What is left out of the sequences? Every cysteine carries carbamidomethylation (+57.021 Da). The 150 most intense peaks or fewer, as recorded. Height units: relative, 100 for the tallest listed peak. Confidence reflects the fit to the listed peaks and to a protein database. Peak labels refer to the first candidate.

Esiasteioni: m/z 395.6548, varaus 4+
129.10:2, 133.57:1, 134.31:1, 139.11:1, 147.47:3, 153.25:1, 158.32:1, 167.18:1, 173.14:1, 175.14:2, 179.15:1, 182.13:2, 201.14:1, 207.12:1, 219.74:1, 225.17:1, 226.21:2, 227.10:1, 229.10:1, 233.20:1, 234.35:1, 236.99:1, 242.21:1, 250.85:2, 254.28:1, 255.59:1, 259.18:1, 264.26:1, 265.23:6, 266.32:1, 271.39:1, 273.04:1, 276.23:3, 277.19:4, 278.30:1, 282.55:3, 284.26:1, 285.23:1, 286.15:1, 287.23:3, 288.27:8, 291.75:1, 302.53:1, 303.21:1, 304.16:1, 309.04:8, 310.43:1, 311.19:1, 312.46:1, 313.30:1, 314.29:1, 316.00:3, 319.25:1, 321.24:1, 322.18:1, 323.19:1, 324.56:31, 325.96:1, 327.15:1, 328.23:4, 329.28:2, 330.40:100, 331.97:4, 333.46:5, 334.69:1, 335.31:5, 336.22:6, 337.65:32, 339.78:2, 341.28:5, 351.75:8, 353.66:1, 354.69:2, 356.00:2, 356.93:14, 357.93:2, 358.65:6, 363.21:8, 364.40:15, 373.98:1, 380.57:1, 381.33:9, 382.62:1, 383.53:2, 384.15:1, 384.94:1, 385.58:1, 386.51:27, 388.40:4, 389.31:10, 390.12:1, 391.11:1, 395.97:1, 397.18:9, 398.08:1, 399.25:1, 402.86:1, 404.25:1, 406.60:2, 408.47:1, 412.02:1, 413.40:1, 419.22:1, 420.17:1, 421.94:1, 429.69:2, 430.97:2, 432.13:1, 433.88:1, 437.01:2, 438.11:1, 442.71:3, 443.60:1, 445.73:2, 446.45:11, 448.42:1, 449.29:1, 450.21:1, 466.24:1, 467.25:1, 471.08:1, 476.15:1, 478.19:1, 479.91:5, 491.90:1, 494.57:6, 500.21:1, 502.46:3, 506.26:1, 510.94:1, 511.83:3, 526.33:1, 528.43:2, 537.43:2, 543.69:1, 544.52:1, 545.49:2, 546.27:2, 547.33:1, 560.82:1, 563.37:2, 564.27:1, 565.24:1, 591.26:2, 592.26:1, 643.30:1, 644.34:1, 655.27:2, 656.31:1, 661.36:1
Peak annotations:
y5+ 591.26
b2-NH3+ 277.19
b4-H3PO4++ 250.85
b7-H3PO4++ 446.45
b8-H3PO4+++ or b7+++ 330.40
y5+ M+1 592.26
Leading candidate: RHS(+79.97)HSHS(+79.97)PMSTR
Confidence in the match: 50%
Other contenders: RHS(+79.97)HS(+79.97)HSPMSTR (prob. 25%); RHSHS(+79.97)HS(+79.97)PMSTR (prob. 20%)
Localization is not certain.
Protein: Transformer-2 protein homolog beta (Tra2b, P62996)
Residues: 93-104
Neutral mass: 1578.590 Da

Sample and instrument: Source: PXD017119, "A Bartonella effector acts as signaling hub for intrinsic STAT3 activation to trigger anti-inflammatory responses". Taxonomy: Mus musculus. Reduction/alkylation, Lys-C and trypsin digestion, C18 desalting, TiO2 phosphopeptide enrichment, LC-MS/MS on LTQ Orbitrap Elite. Conditions of this sample: strain: JAWS II; extract: TiO2 phosphopeptide enrichment. The instrument used was LTQ Orbitrap Elite. Low-resolution MS/MS; allow 0.5 m/z on fragment masses.